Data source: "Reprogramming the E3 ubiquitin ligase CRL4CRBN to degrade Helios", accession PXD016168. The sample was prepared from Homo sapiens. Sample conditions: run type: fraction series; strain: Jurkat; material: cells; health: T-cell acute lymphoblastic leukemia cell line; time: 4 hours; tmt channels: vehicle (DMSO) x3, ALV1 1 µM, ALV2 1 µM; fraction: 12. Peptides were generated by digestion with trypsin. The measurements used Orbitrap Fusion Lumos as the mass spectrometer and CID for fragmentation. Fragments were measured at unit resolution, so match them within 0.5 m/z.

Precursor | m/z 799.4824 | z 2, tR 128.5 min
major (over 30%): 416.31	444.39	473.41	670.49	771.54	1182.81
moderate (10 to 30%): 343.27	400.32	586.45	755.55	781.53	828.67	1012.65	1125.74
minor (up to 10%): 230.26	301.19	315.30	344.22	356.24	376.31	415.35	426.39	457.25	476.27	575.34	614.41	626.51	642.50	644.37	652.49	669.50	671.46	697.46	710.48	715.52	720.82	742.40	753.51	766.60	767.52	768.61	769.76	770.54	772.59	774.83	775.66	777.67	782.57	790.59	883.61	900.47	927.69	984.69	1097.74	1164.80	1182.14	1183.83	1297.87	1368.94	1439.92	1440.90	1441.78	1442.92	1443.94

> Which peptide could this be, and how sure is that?
(+229.16)-ADPTGVLELPK(+229.16), confident

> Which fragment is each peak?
{"1182.81": "y9", "416.31": "b2", "473.41": "y2", "1125.74": "b9", "1012.65": "b8", "586.45": "y3", "828.67": "y5", "770.54": "b6", "376.31": "y1", "883.61": "b7", "790.59": "prec-H2O^2", "984.69": "y7", "715.52": "y4", "671.46": "b5", "301.19": "b1", "1183.83": "y9 isotope", "1297.87": "y10", "753.51": "b6-NH3", "614.41": "b4", "1097.74": "a9", "927.69": "y6", "1164.80": "y9-H2O"}

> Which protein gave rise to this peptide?
Transcription factor E2F4 (E2F4, Q16254), residues 340 to 350.

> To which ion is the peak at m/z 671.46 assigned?
m/z 671.46 is labelled b5, which refers to the first 5 residues (ADPTG), charge 1+.